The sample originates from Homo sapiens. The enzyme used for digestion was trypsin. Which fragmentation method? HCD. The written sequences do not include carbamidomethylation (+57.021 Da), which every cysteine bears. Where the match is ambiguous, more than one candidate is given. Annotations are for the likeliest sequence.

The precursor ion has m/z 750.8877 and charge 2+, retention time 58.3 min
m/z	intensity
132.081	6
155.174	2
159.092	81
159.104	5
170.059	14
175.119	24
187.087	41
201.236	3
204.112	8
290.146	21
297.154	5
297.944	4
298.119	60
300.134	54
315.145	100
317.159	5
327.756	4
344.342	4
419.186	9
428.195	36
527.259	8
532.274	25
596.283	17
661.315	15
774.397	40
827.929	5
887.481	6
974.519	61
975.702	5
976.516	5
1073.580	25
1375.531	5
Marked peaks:
ion	m/z
internal WQ	315.145
imm(W)	159.092
y8	974.519
b2	300.134
y6	774.397
b3	428.195
y4	532.274
y9	1073.580
y1	175.119
y2	290.146
b5-H2O	596.283
y5	661.315
y3	419.186
b4	527.259
y7	887.481
Rank 1: (+42.01)-AWQVSLLELEDR (confident)
Modifications: acetylation on the N-terminus | Elemental formula: C67H105N17O22 | Monoisotopic mass: 1499.7620 Da | Precursor error: -0.8 ppm | Matched intensity: 74% | Backbone bonds with an ion: 10 of 11 | Protein: Tripartite motif-containing protein 73 (TRIM73, Q86UV7) | Taxon: Homo sapiens | Stretches of unproven order: A1-W2